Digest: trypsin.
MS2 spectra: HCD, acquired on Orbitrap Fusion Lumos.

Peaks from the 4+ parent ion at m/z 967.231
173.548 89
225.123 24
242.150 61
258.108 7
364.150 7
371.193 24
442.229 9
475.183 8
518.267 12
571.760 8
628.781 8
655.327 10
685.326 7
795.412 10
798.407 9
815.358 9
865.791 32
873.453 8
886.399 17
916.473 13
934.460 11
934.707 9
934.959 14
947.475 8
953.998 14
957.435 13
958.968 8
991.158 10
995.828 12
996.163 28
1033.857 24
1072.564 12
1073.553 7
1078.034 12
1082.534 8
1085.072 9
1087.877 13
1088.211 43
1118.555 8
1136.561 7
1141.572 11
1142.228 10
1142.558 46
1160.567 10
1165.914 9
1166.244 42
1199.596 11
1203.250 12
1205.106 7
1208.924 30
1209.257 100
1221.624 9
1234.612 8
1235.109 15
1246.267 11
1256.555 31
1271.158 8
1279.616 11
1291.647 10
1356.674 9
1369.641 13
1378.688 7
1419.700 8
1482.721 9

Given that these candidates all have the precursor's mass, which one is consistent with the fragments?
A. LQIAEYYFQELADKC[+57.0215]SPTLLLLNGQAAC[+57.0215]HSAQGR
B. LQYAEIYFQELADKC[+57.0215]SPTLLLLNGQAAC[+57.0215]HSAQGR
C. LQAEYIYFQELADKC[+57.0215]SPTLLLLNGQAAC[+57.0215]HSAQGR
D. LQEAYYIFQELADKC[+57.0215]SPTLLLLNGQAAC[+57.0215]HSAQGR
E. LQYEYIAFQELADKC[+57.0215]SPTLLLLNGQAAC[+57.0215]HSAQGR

D, which is LQEAYYIFQELADKC[+57.0215]SPTLLLLNGQAAC[+57.0215]HSAQGR.

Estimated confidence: almost certain
Labelled peaks: {"y32 3+ isotope": 1209.257, "b2": 242.150, "y29 3+ isotope": 1088.211, "y12": 1256.555, "y32 3+": 1208.924, "y27 3+ isotope": 996.163, "b3": 371.193, "b2-NH3": 225.123, "y8": 886.399, "y23 2+ isotope": 1235.109, "y18 2+": 953.998, "y29 3+": 1087.877, "y9": 957.435, "y13": 1369.641, "y27 3+": 995.828, "y5": 518.267, "y21 2+": 1141.572, "y6": 655.327, "y30 3+": 1142.228, "y14": 1482.721, "b4": 442.229, "y7": 815.358, "y31 3+": 1165.914, "y15 2+": 798.407, "y23 2+": 1234.612, "y26 2+": 1419.700, "y12 2+": 628.781, "y11 2+": 571.760, "int EAY": 364.150, "y13 2+": 685.326}